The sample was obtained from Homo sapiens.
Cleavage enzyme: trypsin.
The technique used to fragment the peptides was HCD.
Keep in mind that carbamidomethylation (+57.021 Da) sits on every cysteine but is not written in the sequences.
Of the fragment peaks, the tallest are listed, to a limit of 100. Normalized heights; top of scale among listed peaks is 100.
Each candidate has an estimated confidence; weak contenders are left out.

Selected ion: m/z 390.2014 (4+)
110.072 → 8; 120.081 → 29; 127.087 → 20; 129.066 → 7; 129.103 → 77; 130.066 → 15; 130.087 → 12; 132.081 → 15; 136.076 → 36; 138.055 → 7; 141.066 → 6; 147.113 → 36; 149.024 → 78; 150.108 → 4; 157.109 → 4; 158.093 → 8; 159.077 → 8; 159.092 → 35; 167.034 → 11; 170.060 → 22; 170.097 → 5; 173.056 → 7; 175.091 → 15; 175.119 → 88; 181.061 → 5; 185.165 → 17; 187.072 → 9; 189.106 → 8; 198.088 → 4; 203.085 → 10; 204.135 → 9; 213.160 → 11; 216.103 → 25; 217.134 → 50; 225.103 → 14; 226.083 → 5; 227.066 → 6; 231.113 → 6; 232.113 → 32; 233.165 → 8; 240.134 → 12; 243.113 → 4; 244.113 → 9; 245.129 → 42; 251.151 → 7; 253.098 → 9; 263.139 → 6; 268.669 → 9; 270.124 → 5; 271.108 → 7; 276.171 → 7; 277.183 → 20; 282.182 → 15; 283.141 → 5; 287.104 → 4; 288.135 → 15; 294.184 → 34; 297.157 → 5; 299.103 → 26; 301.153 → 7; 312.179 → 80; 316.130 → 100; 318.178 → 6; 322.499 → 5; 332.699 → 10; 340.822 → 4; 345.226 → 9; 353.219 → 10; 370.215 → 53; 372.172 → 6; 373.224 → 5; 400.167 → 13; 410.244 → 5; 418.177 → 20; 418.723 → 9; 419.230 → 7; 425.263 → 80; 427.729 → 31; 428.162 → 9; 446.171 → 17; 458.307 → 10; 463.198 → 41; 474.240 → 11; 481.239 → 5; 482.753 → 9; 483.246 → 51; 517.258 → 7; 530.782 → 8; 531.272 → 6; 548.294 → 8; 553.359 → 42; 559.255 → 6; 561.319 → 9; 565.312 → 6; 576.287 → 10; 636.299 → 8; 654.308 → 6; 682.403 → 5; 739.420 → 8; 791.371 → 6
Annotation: y1 +R = 175.119 | y2 +H = 312.179 | y3 +I = 425.263 | y4 +K = 553.359 | y4^2 = 277.183 | y5 +E = 682.403 | y6 +G = 739.420 | y6^2 = 370.215 | y7^2 +D = 427.729 | b2 +WE = 316.130 | b3 +F = 463.198 | b4 +L = 576.287 | y1-H2O = 157.109 | y1-NH3 = 158.093 | y4-NH3^2 = 268.669 | y5-H2O^2 = 332.699 | y7-H2O^2 = 418.723 | y8-H2O^2 = 482.753 | y8-NH3^2 = 483.246 | a2 = 288.135 | int GE-CO = 159.077 | int DG = 173.056 | int GE = 187.072 | int IH = 251.151 | immonium H = 110.072 | immonium F = 120.081 | immonium W = 159.092
ID: WEFLQDGEKIHR (confidence 99%)
Mods: none
Monoisotopic mass: 1556.7736 Da
Precursor error: +1.9 ppm
Bond coverage: 10 of 11
Organism: Homo sapiens
Neutral mass: 1556.776 Da
Residues whose order the peaks leave open: W1-E2